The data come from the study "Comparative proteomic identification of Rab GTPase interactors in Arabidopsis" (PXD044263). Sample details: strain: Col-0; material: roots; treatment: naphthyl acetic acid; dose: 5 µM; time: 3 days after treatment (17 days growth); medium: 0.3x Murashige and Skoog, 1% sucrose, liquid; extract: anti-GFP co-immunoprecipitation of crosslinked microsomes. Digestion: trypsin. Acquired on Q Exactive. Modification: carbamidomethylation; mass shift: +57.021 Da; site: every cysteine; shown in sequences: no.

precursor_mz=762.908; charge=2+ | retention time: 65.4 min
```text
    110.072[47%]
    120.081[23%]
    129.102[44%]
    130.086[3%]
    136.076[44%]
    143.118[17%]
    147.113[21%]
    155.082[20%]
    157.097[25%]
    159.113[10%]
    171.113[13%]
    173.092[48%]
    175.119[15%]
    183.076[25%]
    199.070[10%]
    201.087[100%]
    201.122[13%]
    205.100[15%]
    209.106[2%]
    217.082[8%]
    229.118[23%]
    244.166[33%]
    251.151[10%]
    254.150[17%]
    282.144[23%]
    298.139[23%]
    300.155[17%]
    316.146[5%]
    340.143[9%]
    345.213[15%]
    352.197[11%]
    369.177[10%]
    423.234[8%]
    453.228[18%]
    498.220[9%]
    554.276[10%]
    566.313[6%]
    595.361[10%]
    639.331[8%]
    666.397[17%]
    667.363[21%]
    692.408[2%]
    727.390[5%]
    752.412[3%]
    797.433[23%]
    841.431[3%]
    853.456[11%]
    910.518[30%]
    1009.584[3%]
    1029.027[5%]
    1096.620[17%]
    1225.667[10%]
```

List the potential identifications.
#1 EAVESVIMAHLTPK (99%)

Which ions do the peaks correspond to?
147.113 -> y1 +K; 244.166 -> y2 +P; 345.213 -> y3 +T; 595.361 -> y5 +HL; 666.397 -> y6 +A; 797.433 -> y7 +M; 910.518 -> y8 +I; 1009.584 -> y9 +V; 1096.620 -> y10 +S; 1225.667 -> y11 +E; 201.087 -> b2 +EA; 300.155 -> b3 +V; 129.102 -> y1-H2O; 130.086 -> y1-NH3; 183.076 -> b2-H2O; 282.144 -> b3-H2O; 498.220 -> b5-H2O; 173.092 -> a2; 143.118 -> internal-AV-CO; 171.113 -> internal-AV; 199.070 -> internal-ES-H2O; 201.122 -> internal-VE-CO; 217.082 -> internal-ES; 229.118 -> internal-VE; 251.151 -> internal-HL; 340.143 -> internal-MAH; 352.197 -> internal-HLT; 423.234 -> internal-AHLT; 453.228 -> internal-IMAH; 110.072 -> Imm-H

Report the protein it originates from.
Cytochrome P450 708A2 (CYP708A2, Q8L7D5), residues 174 to 187 (shared; other genes: 2).

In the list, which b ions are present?
b2 and b3.

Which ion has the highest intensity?
mz=201.087; ion=b2; description=the first 2 residues (EA), charge 1+

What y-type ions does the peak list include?
y1, y2, y3, y5, y6, y7, y8, y9, y10 and y11.